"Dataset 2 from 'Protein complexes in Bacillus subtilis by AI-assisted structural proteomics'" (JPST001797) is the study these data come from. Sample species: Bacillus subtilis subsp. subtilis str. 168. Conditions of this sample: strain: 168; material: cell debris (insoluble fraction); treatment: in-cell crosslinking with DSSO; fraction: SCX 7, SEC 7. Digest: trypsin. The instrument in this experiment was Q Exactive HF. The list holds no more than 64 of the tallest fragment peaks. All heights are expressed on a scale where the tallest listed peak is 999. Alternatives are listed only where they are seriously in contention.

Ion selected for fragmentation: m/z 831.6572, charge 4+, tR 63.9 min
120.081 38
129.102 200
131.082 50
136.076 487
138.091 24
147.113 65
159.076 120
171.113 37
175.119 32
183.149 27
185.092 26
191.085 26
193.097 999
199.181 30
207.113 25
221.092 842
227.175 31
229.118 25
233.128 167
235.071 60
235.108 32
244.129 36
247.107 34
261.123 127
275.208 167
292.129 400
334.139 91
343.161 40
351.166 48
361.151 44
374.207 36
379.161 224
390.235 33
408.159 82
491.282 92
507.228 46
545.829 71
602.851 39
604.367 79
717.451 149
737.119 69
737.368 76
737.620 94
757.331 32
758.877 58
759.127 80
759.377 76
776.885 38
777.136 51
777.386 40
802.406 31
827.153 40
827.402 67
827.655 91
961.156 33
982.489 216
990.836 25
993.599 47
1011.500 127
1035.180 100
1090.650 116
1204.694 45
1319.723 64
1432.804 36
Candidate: GYASPYM(ox)ITDSDKM(ox)EAVLDNPYILITDKK
Estimated confidence: confident
Modifications: oxidation on M7 and oxidation on M14 | Molecular formula: C147H231N33O50S2 | Theoretical neutral mass: 3322.5989 Da | Backbone bonds with an ion: 14 of 28 | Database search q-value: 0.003 | From protein: 60 kDa chaperonin (cpn60, F1AQ03) | Position in protein: 106-134 | Taxon: Bacillus subtilis | Neutral mass: 3322.600 Da | Order not fixed by the main ion series: G1-Y2, P5-V17, Y22-I23
Marked peaks:
m/z 129.102: y(1)-18
m/z 131.082: int(AS-28)
m/z 136.076: Imm-Y
m/z 147.113: y(1)
m/z 159.076: int(AS)
m/z 171.113: int(AV)
m/z 185.092: int(SP)
m/z 193.097: a(2)
m/z 199.181: int(IL-28)
m/z 207.113: int(YA-28)
m/z 221.092: b(2)
m/z 227.175: int(IL)
m/z 229.118: int(LD)
m/z 233.128: int(PY-28)
m/z 235.108: int(YA)
m/z 244.129: int(DK)
m/z 261.123: int(PY)
m/z 275.208: y(2)
m/z 292.129: b(3)
m/z 343.161: int(LDN)
m/z 351.166: a(4)
m/z 361.151: b(4)-18
m/z 374.207: int(PYI)
m/z 379.161: b(4)
m/z 390.235: y(3)
m/z 408.159: int(PYM(ox))
m/z 491.282: y(4)
m/z 545.829: y(9)^2
m/z 602.851: y(10)^2
m/z 604.367: y(5)
m/z 717.451: y(6)
m/z 758.877: y(26)^4
m/z 759.127: y(26)^4 13C
m/z 759.377: y(26)^4 13C2
m/z 827.153: prec-18^4
m/z 827.402: prec-17^4
m/z 827.655: prec-17^4 13C
m/z 982.489: y(25)^3
m/z 993.599: y(8)
m/z 1011.500: y(26)^3
m/z 1035.180: y(27)^3
m/z 1090.650: y(9)
m/z 1204.694: y(10)
m/z 1319.723: y(11)
m/z 1432.804: y(12)